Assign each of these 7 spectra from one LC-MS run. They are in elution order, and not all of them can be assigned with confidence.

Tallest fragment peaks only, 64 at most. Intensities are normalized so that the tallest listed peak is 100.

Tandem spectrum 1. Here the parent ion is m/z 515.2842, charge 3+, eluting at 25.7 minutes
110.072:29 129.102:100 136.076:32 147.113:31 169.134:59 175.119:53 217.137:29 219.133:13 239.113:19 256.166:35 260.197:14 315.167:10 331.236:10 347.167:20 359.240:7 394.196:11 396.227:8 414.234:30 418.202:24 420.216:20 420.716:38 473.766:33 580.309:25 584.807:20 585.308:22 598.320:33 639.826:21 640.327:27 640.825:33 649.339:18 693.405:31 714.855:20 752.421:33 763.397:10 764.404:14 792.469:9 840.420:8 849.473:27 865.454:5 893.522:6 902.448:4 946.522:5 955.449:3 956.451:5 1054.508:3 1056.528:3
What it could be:
1. DAKVPSPPPGHKWK 90%
Chemical formula: C72H110N20O18
Calculated mass: 1542.8307 Da
Explained intensity: 36%
Protein: DNA topoisomerase 1 (Top1, Q04750)
Order taken from the database: D1-K3, P5-S6, P9-W13
What each peak is: 147.11: y1; 752.42: y6; 849.47: y7; 946.52: y8; 473.77: y8(2+); 315.17: b3; 414.23: b4; 598.32: b6; 129.10: y1-18; 396.23: b4-18; 580.31: b6-18; 110.07: imm H

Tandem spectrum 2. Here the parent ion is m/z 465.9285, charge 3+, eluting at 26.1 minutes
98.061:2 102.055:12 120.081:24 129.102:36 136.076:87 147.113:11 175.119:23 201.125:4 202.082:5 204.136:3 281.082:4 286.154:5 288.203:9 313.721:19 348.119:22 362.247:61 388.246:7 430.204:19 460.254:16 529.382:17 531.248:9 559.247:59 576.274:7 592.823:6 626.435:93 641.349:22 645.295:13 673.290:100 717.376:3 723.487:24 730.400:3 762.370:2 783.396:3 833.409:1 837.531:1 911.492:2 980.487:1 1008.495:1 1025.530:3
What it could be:
1. RESGENPPLKLR 99%
Chemical formula: C59H102N20O19
Calculated mass: 1394.7630 Da
Explained intensity: 65%
Protein: Chromosome-associated kinesin KIF4 (Kif4, P33174)
Order taken from the database: R1-E2, S3-G4
What each peak is: 175.12: y1; 288.20: y2; 529.38: y4; 626.44: y5; 313.72: y5(2+); 723.49: y6; 362.25: y6(2+); 837.53: y7; 286.15: b2; 430.20: b4; 559.25: b5; 673.29: b6; 980.49: b9; 531.25: a5; 645.30: a6; 460.25: parent-17(3+); 102.06: imm E

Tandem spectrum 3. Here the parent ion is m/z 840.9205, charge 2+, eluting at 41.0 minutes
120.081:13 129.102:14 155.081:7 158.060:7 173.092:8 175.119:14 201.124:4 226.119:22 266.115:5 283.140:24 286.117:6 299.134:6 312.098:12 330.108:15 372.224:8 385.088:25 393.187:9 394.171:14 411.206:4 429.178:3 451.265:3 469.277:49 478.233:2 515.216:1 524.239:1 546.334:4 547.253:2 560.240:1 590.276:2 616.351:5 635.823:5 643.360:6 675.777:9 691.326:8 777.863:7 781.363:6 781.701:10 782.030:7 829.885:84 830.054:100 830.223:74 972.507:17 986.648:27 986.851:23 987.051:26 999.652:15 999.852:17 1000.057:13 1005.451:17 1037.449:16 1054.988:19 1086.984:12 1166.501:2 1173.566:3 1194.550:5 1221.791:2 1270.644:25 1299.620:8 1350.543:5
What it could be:
1. QGPQPSNPTASFPPQK 90%
Chemical formula: C74H113N21O24
Calculated mass: 1679.8267 Da
Explained intensity: 25%
Protein: Mitotic deacetylase associated SANT domain protein (Mideas, E9Q2I4)
Order taken from the database: Q1-P3, P5-N7, P8-S11, P14-K16
What each peak is: 372.22: y3; 469.28: y4; 616.35: y5; 972.51: y9; 1270.64: y12; 635.82: y12(2+); 283.14: b3; 411.21: b4; 129.10: y1-18; 451.27: y4-18; 266.12: b3-17; 393.19: b4-18; 394.17: b4-17; 691.33: b7-18; 1194.55: b12-18; 299.13: internal PSN; 120.08: imm F

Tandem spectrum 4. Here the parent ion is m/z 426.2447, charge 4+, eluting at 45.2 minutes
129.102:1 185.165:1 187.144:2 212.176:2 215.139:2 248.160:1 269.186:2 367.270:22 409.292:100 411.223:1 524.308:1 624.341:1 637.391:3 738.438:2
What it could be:
1. IVEILLMKDRETNK 60%
What each peak is: 624.34: y10(2+); 129.10: y1-18; 185.17: a2

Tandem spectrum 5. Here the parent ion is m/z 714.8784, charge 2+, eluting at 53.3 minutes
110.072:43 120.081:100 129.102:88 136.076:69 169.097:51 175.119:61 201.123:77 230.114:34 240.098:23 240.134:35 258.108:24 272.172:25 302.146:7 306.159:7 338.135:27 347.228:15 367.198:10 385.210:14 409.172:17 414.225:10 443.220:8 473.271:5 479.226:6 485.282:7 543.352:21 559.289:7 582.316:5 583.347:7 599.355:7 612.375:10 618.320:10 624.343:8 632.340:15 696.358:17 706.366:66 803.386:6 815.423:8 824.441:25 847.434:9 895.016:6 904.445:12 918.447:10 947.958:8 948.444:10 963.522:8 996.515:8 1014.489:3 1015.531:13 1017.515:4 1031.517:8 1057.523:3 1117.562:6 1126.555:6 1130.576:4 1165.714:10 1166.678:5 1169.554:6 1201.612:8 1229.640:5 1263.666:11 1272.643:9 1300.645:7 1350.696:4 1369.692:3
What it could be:
1. RAWPANPLGFGSR 99%
Chemical formula: C65H97N21O16
Calculated mass: 1427.7422 Da
Explained intensity: 28%
Protein: Zinc finger and SCAN domain-containing protein 10 (Zscan10, Q3URR7)
Order taken from the database: P4-A5, P7-G9, F10-S12
What each peak is: 175.12: y1; 367.20: y7(2+); 847.43: y8; 1015.53: y10; 1201.61: y11; 1272.64: y12; 414.23: b3; 582.32: b5; 696.36: b6; 963.52: b9; 302.15: y3-17; 706.37: parent-17(2+); 559.29: internal PLGFGS; 120.08: imm F

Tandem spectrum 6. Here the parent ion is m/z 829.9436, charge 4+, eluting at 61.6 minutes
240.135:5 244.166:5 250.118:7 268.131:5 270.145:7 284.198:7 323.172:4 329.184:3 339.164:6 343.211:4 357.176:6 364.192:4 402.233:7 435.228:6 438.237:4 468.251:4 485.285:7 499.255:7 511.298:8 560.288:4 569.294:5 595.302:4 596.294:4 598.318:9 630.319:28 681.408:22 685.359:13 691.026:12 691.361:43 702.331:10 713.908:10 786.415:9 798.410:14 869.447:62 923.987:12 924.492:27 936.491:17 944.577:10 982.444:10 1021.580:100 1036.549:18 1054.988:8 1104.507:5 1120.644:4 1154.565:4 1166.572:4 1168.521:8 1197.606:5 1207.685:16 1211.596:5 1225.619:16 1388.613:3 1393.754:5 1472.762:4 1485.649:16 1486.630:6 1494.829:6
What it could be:
1. RESASVPAAPTSAPATSAAVTSVSVPATAPVAAPAR 90%
Chemical formula: C142H238N42O49
Calculated mass: 3315.7423 Da
Explained intensity: 51%
Protein: N-myc proto-oncogene protein (Mycn, P03966)
Order taken from the database: R1-V6, P10-S12, P14-V20, T21-V23, P26-A29, P30-V31, P34-R36
What each peak is: 343.21: y3; 485.29: y5; 681.41: y7; 1021.58: y11; 511.30: y11(2+); 1120.64: y12; 1207.69: y13; 1494.83: y16; 630.32: b6; 364.19: b7(2+); 798.41: b8; 869.45: b9; 435.23: b9(2+); 1154.57: b12; 1225.62: b13; 468.25: y5-17; 240.14: internal PAA; 270.15: internal APT; 329.18: internal SAAV; 357.18: internal APTS; 438.24: internal PAAPT; 499.26: internal PATSAA

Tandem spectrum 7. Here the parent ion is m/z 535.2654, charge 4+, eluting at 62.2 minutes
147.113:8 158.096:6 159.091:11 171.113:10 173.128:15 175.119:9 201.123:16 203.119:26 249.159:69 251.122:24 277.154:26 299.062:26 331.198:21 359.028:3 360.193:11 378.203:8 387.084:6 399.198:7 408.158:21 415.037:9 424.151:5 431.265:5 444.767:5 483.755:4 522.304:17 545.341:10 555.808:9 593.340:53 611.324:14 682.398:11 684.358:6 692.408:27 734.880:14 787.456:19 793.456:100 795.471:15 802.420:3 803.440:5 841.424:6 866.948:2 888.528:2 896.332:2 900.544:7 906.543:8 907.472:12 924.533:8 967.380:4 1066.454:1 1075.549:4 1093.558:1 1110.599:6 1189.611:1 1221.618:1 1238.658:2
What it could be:
1. FMEYVTEQWELHRLEK 99%
Chemical formula: C98H144N24O28S
Calculated mass: 2137.0303 Da
Explained intensity: 23%
Protein: Protein regulator of cytokinesis 1 (Prc1, Q99K43)
Order taken from the database: F1-E3, Y4-V5, R13-E15
What each peak is: 147.11: y1; 545.34: y4; 682.40: y5; 795.47: y6; 924.53: y7; 1110.60: y8; 555.81: y8(2+); 1238.66: y9; 684.36: y10(2+); 734.88: y11(2+); 408.16: b3; 1221.62: y9-17; 611.32: y9-17(2+); 251.12: a2; 424.15: internal MEY; 159.09: imm W
Probable second peptide in the scan: VAMEDYKDNPAFTFLHDK [z=4] - 171.11: b2; 399.20: y3; 907.47: y7; 1066.45: b9; 1075.55: y9

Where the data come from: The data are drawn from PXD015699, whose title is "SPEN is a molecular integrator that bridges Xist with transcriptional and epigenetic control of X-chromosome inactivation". This one is from Mus musculus. Experimental condition: material: nuclear extract; extract: GFP-trap immunoprecipitate. enzyme=trypsin. MS/MS on Q Exactive HF-X, fragmentation by HCD.